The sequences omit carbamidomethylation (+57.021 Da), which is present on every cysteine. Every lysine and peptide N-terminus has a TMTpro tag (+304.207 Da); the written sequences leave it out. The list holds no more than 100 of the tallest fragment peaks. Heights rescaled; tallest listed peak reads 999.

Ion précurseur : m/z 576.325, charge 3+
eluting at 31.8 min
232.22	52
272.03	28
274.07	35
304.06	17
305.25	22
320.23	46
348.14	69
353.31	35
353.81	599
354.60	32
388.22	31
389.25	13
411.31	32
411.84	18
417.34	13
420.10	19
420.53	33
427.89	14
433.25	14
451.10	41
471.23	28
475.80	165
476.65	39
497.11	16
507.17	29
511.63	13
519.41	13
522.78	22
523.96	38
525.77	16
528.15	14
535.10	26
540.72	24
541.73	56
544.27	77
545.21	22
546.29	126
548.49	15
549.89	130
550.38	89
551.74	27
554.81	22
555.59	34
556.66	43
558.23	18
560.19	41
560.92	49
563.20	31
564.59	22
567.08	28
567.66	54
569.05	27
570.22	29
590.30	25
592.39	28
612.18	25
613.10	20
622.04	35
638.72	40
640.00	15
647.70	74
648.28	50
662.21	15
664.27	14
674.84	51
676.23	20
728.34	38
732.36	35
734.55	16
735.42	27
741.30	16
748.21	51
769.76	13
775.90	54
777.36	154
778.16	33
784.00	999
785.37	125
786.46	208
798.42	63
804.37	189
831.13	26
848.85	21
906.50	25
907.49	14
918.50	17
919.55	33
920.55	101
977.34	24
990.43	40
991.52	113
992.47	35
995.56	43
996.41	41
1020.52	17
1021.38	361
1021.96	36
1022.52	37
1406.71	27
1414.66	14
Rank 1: QQTDEDVRK, 99%
Modified residues: only the fixed ones; Bonds covered: 3 of 8; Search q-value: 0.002; Species: Mus musculus; Observed mass: 1725.953 Da; Residues whose order the peaks leave open: Q1-D4, V7-K9
Interpreted peaks: [(353.81, "y3 2+"), (411.31, "y4 2+"), (475.80, "y5 2+"), (544.27, "b2-NH3"), (545.21, "b2-NH3 isotope"), (590.30, "y2-NH3"), (777.36, "b4"), (778.16, "b4 isotope"), (804.37, "y4-NH3"), (906.50, "b5"), (907.49, "b5 isotope"), (1021.38, "b6")]

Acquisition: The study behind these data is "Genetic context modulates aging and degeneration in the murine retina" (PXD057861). Biological source: Mus musculus. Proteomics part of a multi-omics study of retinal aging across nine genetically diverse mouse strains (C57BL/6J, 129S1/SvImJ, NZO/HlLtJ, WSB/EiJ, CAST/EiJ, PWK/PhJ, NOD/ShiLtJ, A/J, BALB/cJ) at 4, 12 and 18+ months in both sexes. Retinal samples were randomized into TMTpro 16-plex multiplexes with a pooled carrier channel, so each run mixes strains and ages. Experimental condition: material: retina; mixed conditions: nine mouse strains at 4, 12 and 18 months, both sexes, plus pooled carrier channel. Peptides were produced with trypsin as the protease. Instrument: Orbitrap Eclipse (fragmentation by CID). Low-resolution MS/MS; allow 0.5 m/z on fragment masses.